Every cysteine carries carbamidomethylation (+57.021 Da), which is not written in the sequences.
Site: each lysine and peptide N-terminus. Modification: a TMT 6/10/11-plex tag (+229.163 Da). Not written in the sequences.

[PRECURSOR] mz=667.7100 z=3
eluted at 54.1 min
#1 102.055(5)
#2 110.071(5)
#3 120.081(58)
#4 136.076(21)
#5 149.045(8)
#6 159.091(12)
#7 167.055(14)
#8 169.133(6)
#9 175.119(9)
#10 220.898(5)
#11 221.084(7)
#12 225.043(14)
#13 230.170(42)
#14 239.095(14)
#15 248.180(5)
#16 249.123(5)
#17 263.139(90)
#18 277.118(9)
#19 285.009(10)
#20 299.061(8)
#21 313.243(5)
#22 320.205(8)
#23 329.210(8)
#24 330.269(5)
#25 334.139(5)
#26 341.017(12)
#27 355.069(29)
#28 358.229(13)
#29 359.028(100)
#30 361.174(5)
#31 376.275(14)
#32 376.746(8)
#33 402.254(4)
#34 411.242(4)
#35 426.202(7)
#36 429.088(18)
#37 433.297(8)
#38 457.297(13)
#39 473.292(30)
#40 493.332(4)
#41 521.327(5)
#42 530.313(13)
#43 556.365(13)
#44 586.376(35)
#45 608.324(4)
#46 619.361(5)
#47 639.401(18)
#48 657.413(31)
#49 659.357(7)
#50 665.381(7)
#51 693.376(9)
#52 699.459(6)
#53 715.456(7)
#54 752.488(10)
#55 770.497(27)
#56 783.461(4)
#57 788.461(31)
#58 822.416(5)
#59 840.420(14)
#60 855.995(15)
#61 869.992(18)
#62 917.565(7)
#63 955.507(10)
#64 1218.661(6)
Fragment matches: [(102.06, "imm E"), (120.08, "imm F"), (136.08, "imm Y"), (230.17, "tag ion"), (263.14, "y2"), (334.14, "int(FEG)"), (358.23, "b1"), (426.20, "y3"), (457.30, "b2"), (530.31, "int(GDK)"), (556.37, "b3"), (639.40, "b4-H2O"), (657.41, "b4"), (659.36, "int(EGDK)"), (693.38, "int(GDKY)"), (752.49, "b5-H2O"), (770.50, "b5"), (783.46, "y4"), (788.46, "b10^2"), (869.99, "b11^2"), (917.57, "b6"), (955.51, "y6"), (1218.66, "b9")]
Matches:
1. QVVTIFEGDKYPF - secure, 99%
Modifications: only the fixed ones; Monoisotopic mass: 2000.1025 Da; Precursor error: +2.9 ppm; Bond coverage: 10 of 12; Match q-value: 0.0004; Precursor neutral mass: 2000.108 Da

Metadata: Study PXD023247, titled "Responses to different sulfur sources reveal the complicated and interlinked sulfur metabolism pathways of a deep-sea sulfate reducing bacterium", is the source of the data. The sample derives from Oceanidesulfovibrio marinus. Recorded for this sample: run type: fraction series; strain: CS1; material: cells. Digestion of the proteins employed trypsin. The mass spectrometer used was Q Exactive Plus, with HCD as the fragmentation method.